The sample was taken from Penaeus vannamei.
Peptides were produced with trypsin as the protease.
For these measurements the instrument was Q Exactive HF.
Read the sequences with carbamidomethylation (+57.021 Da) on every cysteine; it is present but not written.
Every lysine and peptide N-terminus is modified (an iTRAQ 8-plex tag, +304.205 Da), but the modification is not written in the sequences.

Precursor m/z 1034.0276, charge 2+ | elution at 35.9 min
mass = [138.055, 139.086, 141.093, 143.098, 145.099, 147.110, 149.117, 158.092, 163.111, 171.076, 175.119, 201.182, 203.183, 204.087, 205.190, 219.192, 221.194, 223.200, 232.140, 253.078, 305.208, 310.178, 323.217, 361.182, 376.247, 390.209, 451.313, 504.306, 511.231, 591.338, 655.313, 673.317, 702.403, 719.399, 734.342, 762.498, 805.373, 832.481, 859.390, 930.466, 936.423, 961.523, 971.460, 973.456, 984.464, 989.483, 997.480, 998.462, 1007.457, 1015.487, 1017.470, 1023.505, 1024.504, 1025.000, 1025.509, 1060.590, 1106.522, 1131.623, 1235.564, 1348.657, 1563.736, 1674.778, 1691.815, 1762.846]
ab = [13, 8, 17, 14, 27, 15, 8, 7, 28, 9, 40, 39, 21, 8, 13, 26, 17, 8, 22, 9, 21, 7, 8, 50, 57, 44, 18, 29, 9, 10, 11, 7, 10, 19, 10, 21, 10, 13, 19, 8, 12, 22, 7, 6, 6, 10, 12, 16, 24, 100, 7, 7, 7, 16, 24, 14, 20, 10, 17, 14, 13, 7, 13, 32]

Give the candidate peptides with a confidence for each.
AQSQLEVAMATQDSQR, secure

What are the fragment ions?
376.247 (b1) | 390.209 (y3) | 175.119 (y1) | 504.306 (b2) | 1007.457 (y9) | 1025.509 (prec-NH3²⁺) | 961.523 (b6) | 1106.522 (y10) | 719.399 (b4) | 1235.564 (y11) | 1025.000 (prec-H2O²⁺) | 1060.590 (b7) | 1348.657 (y12) | 1691.815 (y15) | 832.481 (b5) | 1563.736 (y14) | 936.423 (y8) | 805.373 (y7) | 734.342 (y6) | 591.338 (b3) | 1131.623 (b8) | 1674.778 (y15-NH3) | 158.092 (y1-NH3)